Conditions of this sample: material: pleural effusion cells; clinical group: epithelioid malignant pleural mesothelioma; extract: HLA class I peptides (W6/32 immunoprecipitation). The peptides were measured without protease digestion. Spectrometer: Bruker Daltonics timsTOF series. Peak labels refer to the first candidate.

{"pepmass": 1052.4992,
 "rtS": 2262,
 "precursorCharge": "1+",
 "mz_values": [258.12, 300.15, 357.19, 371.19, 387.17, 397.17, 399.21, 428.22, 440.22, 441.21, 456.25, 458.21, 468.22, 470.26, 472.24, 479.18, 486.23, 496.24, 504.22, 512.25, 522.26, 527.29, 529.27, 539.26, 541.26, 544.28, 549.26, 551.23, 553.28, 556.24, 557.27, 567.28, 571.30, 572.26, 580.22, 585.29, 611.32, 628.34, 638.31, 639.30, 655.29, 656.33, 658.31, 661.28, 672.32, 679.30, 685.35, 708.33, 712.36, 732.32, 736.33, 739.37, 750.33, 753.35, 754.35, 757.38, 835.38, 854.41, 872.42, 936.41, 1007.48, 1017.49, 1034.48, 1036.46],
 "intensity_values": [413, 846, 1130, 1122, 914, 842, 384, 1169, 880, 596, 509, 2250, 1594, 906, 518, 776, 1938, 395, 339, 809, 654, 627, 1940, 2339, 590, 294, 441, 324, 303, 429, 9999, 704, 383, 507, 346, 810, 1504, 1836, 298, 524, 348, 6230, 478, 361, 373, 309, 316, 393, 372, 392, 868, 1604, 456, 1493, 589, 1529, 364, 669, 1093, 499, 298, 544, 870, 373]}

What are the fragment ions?
internal WA 258.12
b3 300.15
internal AVW 357.19
y3 397.17
internal AVWA 428.22
b4-H2O 468.22
b4 486.23
y4 496.24
a5 529.27
b5-H2O 539.26
y5-H2O 549.26
b5 557.27
y5 567.28
a6 628.34
b6 656.33
y6-NH3 736.33
b7-H2O 739.37
y6 753.35
y6 13C 754.35
b7 757.38
y7-NH3 835.38
b8-NH3 854.41
prec-H2O 1034.48

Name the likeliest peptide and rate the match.
EAVWAVTNY
Reliability: 0.99

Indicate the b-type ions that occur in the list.
b3, b4, b5, b6 and b7.

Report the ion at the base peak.
Identity of m/z 557.27: b5 - the first 5 residues (EAVWA), charge 1+.